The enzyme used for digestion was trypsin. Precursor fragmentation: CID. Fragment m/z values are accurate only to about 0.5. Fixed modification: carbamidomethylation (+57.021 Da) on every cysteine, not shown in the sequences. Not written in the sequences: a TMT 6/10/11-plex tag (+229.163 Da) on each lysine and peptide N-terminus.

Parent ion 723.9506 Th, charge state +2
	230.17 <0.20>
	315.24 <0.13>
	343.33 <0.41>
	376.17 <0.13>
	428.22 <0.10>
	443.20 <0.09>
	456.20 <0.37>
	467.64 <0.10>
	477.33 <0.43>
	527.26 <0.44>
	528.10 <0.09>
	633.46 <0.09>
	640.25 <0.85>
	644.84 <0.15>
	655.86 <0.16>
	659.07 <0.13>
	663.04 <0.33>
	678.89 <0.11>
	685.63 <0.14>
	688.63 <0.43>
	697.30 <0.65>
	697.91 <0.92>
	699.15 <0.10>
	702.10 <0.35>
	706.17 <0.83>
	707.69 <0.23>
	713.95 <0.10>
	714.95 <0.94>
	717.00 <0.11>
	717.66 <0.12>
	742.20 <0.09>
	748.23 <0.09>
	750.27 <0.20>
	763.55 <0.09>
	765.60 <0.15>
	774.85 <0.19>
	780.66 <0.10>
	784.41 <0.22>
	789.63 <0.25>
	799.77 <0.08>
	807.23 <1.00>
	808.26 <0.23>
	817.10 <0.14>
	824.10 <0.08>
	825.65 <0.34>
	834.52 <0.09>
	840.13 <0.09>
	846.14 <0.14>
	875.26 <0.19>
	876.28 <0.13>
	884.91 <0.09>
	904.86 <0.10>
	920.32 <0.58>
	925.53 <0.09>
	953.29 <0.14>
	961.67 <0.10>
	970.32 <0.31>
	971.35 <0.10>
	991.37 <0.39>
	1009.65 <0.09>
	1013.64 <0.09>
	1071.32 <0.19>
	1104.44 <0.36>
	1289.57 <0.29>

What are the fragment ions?
| m/z | ion |
|---|---|
| 315.24 | a1 |
| 376.17 | y1 |
| 428.22 | a2 |
| 456.20 | b2 |
| 477.33 | y2 |
| 527.26 | b3 |
| 528.10 | b3 isotope |
| 640.25 | b4 |
| 663.04 | y4 |
| 697.30 | b5 |
| 714.95 | prec-H2O^2 |
| 750.27 | y5 |
| 784.41 | b6 |
| 807.23 | y6 |
| 808.26 | y6 isotope |
| 920.32 | y7 |
| 970.32 | b8 |
| 971.35 | b8 isotope |
| 991.37 | y8 |
| 1071.32 | b9 |
| 1104.44 | y9 |

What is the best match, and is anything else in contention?
1. LLALGSGETK (confidence 0.99)